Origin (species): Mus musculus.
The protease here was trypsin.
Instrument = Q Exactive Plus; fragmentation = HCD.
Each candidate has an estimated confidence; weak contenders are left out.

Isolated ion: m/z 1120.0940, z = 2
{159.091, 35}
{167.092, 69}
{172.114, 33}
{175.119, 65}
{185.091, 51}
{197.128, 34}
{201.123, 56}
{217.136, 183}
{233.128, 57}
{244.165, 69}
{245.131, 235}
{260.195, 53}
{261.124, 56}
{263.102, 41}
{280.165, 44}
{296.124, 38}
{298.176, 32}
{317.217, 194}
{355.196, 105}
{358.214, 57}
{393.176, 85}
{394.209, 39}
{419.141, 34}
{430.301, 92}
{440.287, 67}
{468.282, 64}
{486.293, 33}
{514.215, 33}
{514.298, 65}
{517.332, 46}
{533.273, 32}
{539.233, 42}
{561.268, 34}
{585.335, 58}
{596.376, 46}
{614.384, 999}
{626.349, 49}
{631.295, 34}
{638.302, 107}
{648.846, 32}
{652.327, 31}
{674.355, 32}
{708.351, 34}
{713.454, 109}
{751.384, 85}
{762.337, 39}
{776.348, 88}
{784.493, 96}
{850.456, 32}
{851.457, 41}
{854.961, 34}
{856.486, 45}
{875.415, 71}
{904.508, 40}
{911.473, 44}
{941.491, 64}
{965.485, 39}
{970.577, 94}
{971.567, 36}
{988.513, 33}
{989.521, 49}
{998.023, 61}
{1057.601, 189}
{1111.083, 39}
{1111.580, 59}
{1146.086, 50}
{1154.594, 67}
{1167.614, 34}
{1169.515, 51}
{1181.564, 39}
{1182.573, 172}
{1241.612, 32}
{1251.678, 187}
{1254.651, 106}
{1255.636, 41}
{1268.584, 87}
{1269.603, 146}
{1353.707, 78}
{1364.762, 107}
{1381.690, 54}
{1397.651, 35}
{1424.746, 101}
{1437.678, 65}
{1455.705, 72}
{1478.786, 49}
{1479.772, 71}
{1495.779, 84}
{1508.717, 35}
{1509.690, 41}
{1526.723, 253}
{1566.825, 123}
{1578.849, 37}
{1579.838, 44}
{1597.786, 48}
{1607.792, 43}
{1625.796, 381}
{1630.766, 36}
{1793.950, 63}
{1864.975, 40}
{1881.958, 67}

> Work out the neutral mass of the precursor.
Mass (neutral) 2238.173 Da, computed as (m/z − 1.00728) × 2.

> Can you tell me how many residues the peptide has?
Residue count: 20.

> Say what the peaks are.
159.091 = W immonium, 185.091 = internal PS, 197.128 = internal VP, 201.123 = internal IS, 217.136 = a(2), 245.131 = b(2), 260.195 = y(2), 280.165 = internal PSL-18, 298.176 = internal PSL, 317.217 = y(3), 355.196 = internal AVPS, 358.214 = b(3), 419.141 = internal SSED, 430.301 = y(4), 468.282 = internal PSLGL, 517.332 = y(5), 539.233 = internal H[+57.0215]SWA, 596.376 = y(6)-18, 614.384 = y(6), 626.349 = y(11)^2, 713.454 = y(7), 776.348 = b(7), 784.493 = y(8), 875.415 = b(8), 941.491 = y(17)^2, 970.577 = y(9), 989.521 = y(18)-17^2, 998.023 = y(18)^2, 1057.601 = y(10), 1111.083 = precursor-18^2, 1111.580 = precursor-17^2, 1182.573 = b(10), 1241.612 = a(11), 1251.678 = y(11), 1269.603 = b(11), 1364.762 = y(12), 1437.678 = b(12)-18, 1455.705 = b(12), 1508.717 = b(13)-18, 1526.723 = b(13), 1578.849 = y(14), 1607.792 = b(14)-18, 1625.796 = b(14), 1881.958 = y(17)

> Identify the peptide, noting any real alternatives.
* MLISSEDVLH[+57.0215]SWAVPSLGLK 0.90

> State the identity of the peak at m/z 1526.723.
The peak at m/z 1526.723 is b(13): the first 13 residues (MLISSEDVLHSWA), charge 1+.

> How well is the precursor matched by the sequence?
Calculated m/z: 1120.0932; error: +0.7 ppm.